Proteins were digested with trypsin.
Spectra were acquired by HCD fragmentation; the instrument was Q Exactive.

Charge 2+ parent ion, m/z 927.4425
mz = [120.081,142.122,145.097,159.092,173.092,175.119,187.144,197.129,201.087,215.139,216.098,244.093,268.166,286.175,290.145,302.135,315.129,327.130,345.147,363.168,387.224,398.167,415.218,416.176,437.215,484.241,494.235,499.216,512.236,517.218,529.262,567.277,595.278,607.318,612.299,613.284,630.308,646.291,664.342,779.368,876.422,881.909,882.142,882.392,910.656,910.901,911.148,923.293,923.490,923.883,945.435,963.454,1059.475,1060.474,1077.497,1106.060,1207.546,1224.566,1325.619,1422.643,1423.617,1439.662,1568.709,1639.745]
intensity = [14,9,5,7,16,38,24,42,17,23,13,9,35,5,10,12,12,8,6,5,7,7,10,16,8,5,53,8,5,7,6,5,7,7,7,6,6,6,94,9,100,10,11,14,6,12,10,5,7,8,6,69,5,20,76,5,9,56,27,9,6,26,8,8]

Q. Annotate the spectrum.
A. 175.119 y1; 290.145 y2; 437.215 y3; 494.235 y4; 607.318 y5; 664.342 y6; 779.368 y7; 876.422 y8; 963.454 y9; 1077.497 y10; 1224.566 y11; 1325.619 y12; 1439.662 y13; 1568.709 y14; 1639.745 y15; 215.139 b2; 286.175 b3; 415.218 b4; 529.262 b5; 630.308 b6; 945.435 y9-18; 1059.475 y10-18; 1060.474 y10-17; 1207.546 y11-17; 1422.643 y13-17; 197.129 b2-18; 268.166 b3-18; 512.236 b5-17; 612.299 b6-18; 613.284 b6-17; 187.144 a2; 387.224 a4; 145.097 int. TA-28; 173.092 int. TA; 201.087 int. AE; 216.098 int. NT; 244.093 int. EN; 302.135 int. TAE; 315.129 int. AEN; 363.168 int. NTF; 416.176 int. TAEN; 120.081 imm F

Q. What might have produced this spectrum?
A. ITAENTFNSPDGLGFDR
Conf.: 99%

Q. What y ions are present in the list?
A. y1, y2, y3, y4, y5, y6, y7, y8, y9, y10, y11, y12, y13, y14 and y15.

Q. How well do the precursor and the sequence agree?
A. The computed m/z is 927.4369; the error is therefore +6.1 ppm.

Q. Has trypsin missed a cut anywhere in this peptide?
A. Count: 0.